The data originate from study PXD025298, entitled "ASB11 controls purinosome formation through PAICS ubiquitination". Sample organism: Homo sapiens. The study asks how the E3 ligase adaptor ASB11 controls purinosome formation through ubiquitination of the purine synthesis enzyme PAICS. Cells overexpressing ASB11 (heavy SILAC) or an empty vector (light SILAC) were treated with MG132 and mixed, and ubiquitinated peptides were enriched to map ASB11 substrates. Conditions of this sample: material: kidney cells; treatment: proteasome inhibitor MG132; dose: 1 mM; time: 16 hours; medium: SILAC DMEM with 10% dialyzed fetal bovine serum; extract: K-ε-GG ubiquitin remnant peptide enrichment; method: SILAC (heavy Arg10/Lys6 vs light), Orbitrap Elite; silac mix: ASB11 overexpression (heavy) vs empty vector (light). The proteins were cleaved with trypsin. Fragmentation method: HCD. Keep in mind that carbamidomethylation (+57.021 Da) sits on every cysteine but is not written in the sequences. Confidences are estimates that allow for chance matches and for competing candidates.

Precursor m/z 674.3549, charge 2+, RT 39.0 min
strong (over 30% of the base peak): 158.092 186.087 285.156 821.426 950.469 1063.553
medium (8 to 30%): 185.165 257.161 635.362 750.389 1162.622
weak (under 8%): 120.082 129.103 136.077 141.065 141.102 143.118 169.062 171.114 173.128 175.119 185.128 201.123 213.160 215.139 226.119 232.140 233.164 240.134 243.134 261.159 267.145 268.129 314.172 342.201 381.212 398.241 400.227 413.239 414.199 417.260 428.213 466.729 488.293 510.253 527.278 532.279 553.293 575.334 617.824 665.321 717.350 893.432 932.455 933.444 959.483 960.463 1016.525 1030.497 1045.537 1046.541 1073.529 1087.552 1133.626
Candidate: NAVLEADFAK[GG]R - very strong
Modified residues: a diglycine remnant of ubiquitin on K10
Calculated mass: 1346.6943 Da
Share of listed intensity explained: 91%
Cleavages seen: 9 of 10
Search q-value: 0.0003
Protein: Proteasome subunit beta type-7 (PSMB7, Q99436)
Protein positions: 22-32
Protein's organism: Homo sapiens
Measured neutral mass: 1346.695 Da
Peaks accounted for: F immonium at 120.08, internal AV-CO at 143.12, a2 at 158.09, b2-NH3 at 169.06, internal AV at 171.11, y1 at 175.12, internal VL-CO at 185.17, b2 at 186.09, internal VL at 213.16, internal LE-CO at 215.14, internal LE at 243.13, a3 at 257.16, b3-H2O at 267.15, b3-NH3 at 268.13, b3 at 285.16, internal LEA at 314.17, internal VLE at 342.20, b4-NH3 at 381.21, b4 at 398.24, y2-NH3 at 400.23, internal AVLE at 413.24, y2 at 417.26, y7-H2O(2+) at 466.73, y3 at 488.29, b5-NH3 at 510.25, b5 at 527.28, y8(2+) at 532.28, y4 at 635.36, y5 at 750.39, y6 at 821.43, y7-H2O at 932.46, y7-NH3 at 933.44, y7 at 950.47, y8-H2O at 1045.54, y8-H2O M+1 at 1046.54, y8 at 1063.55, y9 at 1162.62